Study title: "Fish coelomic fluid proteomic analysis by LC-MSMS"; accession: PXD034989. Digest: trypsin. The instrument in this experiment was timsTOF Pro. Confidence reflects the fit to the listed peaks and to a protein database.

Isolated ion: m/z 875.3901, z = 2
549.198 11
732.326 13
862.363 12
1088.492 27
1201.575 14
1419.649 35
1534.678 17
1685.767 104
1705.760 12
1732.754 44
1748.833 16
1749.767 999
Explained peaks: 549.198 (b5), 732.326 (y5), 1088.492 (y8), 1201.575 (y9), 1419.649 (y11), 1534.678 (y12), 1749.767 (p)
Top hit: TNDAM[Oxidation]INIEC[Carbamidomethyl]HYPR - 90%
Modifications: oxidation on M5 and carbamidomethylation on C10
Formula: C72H112N22O25S2
Share of listed intensity explained: 86%
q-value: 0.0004
Order not fixed by the main ion series: T1-N2, A4-M5, N7-E9, C10-R14